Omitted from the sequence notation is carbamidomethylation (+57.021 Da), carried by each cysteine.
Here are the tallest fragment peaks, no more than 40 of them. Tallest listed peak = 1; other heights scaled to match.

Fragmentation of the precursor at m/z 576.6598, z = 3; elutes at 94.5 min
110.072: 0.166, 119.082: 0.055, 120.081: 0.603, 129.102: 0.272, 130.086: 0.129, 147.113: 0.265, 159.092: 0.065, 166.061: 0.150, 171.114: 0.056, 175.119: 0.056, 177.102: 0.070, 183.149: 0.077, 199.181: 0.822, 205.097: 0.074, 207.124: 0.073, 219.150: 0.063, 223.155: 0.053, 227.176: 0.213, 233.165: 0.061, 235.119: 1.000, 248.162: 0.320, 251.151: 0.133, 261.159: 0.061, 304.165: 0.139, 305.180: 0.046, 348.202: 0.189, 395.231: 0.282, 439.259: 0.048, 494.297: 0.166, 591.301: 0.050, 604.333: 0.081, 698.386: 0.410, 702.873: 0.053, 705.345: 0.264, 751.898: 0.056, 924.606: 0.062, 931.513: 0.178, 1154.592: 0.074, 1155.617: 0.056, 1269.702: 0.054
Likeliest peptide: LLPHIWGNVGFVFTK 0.99
PTMs: none; Elemental formula: C86H126N20O18; Monoisotopic mass: 1726.9559 Da; Mass error: +1.0 ppm; Explained intensity: 86%; Source protein: Putative ribosomal protein uL10-like (RPLP0P6, Q8NHW5); Measured neutral mass: 1726.958 Da
Assigned peaks:
- 110.07: H immonium
- 120.08: F immonium
- 129.10: y(1)-18
- 130.09: y(1)-17
- 147.11: y(1)
- 159.09: W immonium
- 177.10: GF-28 internal
- 199.18: a(2)
- 205.10: GF internal
- 207.12: PH-28 internal
- 223.16: HI-28 internal
- 227.18: b(2)
- 235.12: PH internal
- 248.16: y(2)
- 251.15: HI internal
- 304.17: VGF internal
- 348.20: LPH internal
- 395.23: y(3)
- 494.30: y(4)
- 591.30: PHIWG internal
- 698.39: y(6)
- 702.87: y(12)^2+
- 705.35: PHIWGN internal
- 931.51: b(8)
- 1154.59: y(10)

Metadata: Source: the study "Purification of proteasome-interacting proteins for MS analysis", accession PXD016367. Species sampled: Homo sapiens. Sample details: strain: HCT116; material: cells; genotype: PSMD6-EGFP-3xFLAG knock-in (homozygous); treatment: formaldehyde cross-linking 0.2%; extract: anti-FLAG pull-down, FLAG peptide elution. The protease used was trypsin. Fragmentation: HCD; instrument: Q Exactive.